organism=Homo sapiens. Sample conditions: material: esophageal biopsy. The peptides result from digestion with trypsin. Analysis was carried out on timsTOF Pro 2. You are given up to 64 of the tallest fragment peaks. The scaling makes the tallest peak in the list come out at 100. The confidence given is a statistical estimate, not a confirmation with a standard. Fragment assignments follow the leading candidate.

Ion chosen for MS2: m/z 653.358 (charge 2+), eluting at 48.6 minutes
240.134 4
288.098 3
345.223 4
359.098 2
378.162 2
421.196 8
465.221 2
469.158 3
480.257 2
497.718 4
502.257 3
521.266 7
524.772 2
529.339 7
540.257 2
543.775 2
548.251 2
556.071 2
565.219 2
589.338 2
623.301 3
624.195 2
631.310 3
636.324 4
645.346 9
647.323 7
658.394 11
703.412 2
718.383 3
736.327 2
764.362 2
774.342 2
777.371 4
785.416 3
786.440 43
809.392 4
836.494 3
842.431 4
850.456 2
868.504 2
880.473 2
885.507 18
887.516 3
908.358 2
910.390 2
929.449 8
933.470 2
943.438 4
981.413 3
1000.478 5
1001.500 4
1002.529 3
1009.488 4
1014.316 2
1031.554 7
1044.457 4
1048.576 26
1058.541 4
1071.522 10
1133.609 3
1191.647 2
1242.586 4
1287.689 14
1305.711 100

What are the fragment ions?
345.223 (y3 +AVR), 529.339 (y5 +LA), 658.394 (y6 +E), 786.440 (y7 +Q), 885.507 (y8 +V), 1048.576 (y9 +Y), 777.371 (b6), 1031.554 (y9-NH3), 240.134 (b2-H2O), 502.257 (b4-H2O), 631.310 (b5-NH3), 1305.711 (p)

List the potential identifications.
EKYVQELAAVR
Match confidence: 99%

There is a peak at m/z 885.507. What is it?
Identity of m/z 885.507: y8 - the last 8 residues (VQELAAVR), charge 1+.

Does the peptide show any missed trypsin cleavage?
The chain stayed uncut after K2, which makes 1.

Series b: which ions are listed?
b6.